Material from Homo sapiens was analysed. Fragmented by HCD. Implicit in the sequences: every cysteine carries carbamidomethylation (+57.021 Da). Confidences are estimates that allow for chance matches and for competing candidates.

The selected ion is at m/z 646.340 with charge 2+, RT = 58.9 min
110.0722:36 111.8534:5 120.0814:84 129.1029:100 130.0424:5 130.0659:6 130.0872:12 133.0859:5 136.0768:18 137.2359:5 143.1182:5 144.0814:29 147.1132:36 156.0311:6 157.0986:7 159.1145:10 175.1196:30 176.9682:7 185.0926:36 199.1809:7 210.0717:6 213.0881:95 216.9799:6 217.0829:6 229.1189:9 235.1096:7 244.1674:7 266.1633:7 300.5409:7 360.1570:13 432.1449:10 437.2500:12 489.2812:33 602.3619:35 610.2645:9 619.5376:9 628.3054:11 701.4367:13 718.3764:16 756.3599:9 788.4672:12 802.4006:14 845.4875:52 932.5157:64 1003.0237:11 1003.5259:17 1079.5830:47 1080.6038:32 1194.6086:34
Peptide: PDFSGSVISNIR (prob. 99%)
Chemical formula: C56H90N16O19 | Calculated monoisotopic mass: 1290.6568 Da | Share of listed intensity explained: 53% | Species: Homo sapiens | Neutral mass: 1290.665 Da | Order not shown by the fragments: S9-I11
Peak identities: {"imm(F)": 120.0814, "y1": 175.1196, "a2": 185.0926, "b2": 213.0881, "int. FS": 235.1096, "b3": 360.1570, "y4": 489.2812, "y5": 602.3619, "y6": 701.4367, "y7": 788.4672, "y8": 845.4875, "y9": 932.5157, "y10": 1079.5830, "y11": 1194.6086}